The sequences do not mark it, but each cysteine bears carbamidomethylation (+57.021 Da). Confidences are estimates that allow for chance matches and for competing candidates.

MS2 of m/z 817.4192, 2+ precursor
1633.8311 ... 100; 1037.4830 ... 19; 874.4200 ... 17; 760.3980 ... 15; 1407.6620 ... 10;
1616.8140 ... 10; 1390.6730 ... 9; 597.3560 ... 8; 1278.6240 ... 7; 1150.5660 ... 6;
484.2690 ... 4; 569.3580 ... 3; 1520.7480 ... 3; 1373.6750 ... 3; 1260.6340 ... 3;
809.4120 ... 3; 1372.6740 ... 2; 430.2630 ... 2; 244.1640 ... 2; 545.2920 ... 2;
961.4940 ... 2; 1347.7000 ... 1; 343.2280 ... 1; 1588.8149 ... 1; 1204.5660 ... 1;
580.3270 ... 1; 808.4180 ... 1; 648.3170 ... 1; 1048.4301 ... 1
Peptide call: LLEQLYNSQDSVPK
Probability correct: 99%
Competing matches: none found
Calculated monoisotopic mass: 1632.8359 Da
Intensity explained: 85%
Bonds covered: 11 of 13
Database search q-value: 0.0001
Protein match: Transaldolase (PDIGIT_LOCUS14027, A0A9W4UTG1)
Measured neutral mass: 1632.824 Da
Stretches of unproven order: N7-S8, P13-K14
Annotation:
244.16 → y2
343.23 → y3
430.26 → y4
484.27 → b4
545.29 → y5
569.36 → a5
580.33 → b5-NH3
597.36 → b5
808.42 → precursor-H2O++
874.42 → y8
961.49 → b8
1037.48 → y9
1150.57 → y10
1204.57 → b10
1278.62 → y11
1372.67 → b12-H2O
1373.68 → b12-H2O isotope
1390.67 → b12
1407.66 → y12
1520.75 → y13
1633.83 → precursor

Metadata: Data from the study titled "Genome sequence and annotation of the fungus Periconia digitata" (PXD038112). The biological source of the sample is Periconia digitata. The sample: strain: Y3 (CNCM I-4278); material: mycelium. The enzyme used for digestion was trypsin. The mass spectrometer was timsTOF Pro.